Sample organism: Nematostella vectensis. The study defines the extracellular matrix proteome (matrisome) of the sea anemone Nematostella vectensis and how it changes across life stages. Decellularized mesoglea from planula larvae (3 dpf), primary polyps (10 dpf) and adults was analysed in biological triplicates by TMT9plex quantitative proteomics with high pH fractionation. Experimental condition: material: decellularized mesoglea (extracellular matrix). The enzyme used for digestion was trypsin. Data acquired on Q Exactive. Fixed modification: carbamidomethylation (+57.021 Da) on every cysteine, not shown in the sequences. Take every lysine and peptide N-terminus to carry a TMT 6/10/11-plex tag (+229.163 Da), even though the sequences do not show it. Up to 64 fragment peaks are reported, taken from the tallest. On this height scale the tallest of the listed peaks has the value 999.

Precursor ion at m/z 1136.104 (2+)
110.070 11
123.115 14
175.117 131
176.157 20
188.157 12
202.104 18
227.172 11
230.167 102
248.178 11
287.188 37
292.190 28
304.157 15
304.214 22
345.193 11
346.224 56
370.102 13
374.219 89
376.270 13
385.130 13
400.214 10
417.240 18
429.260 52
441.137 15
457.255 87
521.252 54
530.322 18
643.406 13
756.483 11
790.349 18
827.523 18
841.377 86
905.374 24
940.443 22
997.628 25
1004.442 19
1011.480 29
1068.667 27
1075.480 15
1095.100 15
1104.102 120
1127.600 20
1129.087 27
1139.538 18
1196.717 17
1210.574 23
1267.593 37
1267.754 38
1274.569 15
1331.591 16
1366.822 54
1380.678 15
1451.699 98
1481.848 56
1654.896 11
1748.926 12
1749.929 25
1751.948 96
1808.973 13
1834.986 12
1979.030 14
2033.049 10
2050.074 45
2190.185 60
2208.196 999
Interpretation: GSMP[+15.9949]GDDVAQAGLALLLLER 55% or GSM[+15.9949]PGDDVAQAGLALLLLER 35%
Localization is not certain.
Precursor neutral mass: 2270.193 Da
What each peak is (first sequence):
175.12,y1
304.16,y2
417.24,y3
530.32,y4
643.41,y5
756.48,y6
827.52,y7
997.63,y9
1068.67,y10
1196.72,y11
1267.75,y12
1366.82,y13
1481.85,y14
287.19,b1
374.22,b2
790.35,b6
905.37,b7
1004.44,b8
1075.48,b9
1274.57,b11
1331.59,b12
400.21,y3-NH3
1748.93,y17-H2O
1749.93,y17-NH3
346.22,a2
230.17,whole tag